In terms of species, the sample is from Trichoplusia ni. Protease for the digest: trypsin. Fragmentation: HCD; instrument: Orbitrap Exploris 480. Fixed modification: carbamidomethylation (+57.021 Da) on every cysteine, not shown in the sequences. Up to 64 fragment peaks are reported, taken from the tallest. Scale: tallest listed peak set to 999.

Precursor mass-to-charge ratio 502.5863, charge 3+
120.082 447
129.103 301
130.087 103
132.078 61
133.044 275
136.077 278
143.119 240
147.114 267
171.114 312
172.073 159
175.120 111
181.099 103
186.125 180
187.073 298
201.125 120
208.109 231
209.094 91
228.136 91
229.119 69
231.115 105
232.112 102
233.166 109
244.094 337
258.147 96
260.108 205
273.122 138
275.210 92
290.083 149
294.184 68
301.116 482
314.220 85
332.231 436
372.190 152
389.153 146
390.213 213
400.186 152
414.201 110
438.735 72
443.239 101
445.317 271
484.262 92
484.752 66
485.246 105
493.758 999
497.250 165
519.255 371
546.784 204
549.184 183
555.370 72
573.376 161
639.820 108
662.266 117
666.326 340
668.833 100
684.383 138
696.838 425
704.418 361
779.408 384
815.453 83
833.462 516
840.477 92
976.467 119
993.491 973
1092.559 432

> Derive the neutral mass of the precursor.
Evaluating 3 × (m/z − 1.00728) gives 1504.737 Da.

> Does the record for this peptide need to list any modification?
No, there is none to report.

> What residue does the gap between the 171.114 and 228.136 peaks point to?
Delta = 57.022; match: glycine (G) (residue mass 57.021).

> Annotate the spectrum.
129.103 → y1-18
130.087 → y1-17
133.044 → immonium C(cam)
143.119 → a2
147.114 → y1
171.114 → b2
172.073 → int. GGG
228.136 → b3
244.094 → int. GGE
275.210 → y2
301.116 → int. GGGE
314.220 → y3-18
332.231 → y3
389.153 → int. EVC
414.201 → b5
445.317 → y4
497.250 → y8(2+)
546.784 → y9(2+)
549.184 → int. CEMQ
573.376 → y5
639.820 → y11(2+)
696.838 → y13(2+)
704.418 → y6
815.453 → y7-18
833.462 → y7
976.467 → y8-17
993.491 → y8
1092.559 → y9

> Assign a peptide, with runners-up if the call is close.
LGGGEVCEMQIGKK
Match confidence: 99%

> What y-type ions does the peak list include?
y1, y2, y3, y4, y5, y6, y7, y8, y9, y11 and y13.

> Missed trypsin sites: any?
After K13; 1 in total.